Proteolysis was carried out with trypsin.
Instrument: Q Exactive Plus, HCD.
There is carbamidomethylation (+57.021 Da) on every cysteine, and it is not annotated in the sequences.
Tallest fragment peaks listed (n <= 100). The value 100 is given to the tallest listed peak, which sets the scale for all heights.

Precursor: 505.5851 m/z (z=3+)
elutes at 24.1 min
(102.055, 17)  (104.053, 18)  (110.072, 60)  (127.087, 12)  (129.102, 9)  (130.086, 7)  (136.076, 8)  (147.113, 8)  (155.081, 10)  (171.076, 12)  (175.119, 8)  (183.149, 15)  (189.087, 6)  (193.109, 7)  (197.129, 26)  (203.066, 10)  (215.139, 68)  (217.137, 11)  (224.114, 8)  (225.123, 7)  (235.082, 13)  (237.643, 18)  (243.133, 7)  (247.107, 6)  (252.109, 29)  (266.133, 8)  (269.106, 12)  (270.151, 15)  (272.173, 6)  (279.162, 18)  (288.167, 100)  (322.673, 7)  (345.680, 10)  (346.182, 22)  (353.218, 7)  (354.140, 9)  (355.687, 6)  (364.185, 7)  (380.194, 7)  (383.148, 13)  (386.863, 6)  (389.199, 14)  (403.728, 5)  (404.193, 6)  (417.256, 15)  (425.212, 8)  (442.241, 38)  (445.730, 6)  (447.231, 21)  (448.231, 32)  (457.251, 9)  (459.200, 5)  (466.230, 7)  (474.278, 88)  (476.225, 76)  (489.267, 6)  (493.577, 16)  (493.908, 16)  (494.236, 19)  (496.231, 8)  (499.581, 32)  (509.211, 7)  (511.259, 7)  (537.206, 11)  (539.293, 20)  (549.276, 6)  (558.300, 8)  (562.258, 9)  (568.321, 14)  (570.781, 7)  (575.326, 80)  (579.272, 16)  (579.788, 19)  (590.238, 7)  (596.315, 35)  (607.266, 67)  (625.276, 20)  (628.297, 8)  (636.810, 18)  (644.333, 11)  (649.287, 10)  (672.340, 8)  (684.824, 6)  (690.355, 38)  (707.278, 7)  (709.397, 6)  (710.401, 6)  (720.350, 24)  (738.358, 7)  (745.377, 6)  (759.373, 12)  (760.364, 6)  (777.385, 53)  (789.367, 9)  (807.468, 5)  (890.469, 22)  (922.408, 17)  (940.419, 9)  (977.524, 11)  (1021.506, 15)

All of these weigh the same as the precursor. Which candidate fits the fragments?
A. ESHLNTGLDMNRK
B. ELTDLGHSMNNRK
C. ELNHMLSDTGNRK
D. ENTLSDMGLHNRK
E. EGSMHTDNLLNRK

C, i.e. ELNHMLSDTGNRK.

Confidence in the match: high, 99%
Assignments: a1 at 102.055; Imm-M at 104.053; Imm-H at 110.072; y1-H2O at 129.102; y1-NH3 at 130.086; y1 at 147.113; int(SD) at 203.066; a2 at 215.139; int(NH-CO) at 224.114; b2-H2O at 225.123; y4++ at 237.643; b2 at 243.133; int(NH) at 252.109; int(HM) at 269.106; y5-H2O++ at 279.162; y5++ at 288.167; y6++ at 345.680; y7-H2O++ at 380.194; int(NHM) at 383.148; y10+++ at 386.863; y7++ at 389.199; b7-H2O++ at 404.193; y3 at 417.256; y4-NH3 at 457.251; y4 at 474.278; b4-H2O at 476.225; b4 at 494.236; int(LNHM) at 496.231; parent-H2O+++ at 499.581; y9++ at 511.259; y5-NH3 at 558.300; y10-H2O++ at 570.781; y5 at 575.326; y10++ at 579.788; b5-H2O at 607.266; b5 at 625.276; y11-NH3++ at 628.297; y11++ at 636.810; y6-H2O at 672.340; b12++ at 684.824; y6 at 690.355; b6-H2O at 720.350; b6 at 738.358; y7-H2O at 759.373; y7-NH3 at 760.364; y7 at 777.385; y8 at 890.469; b8-H2O at 922.408; b8 at 940.419; y9 at 1021.506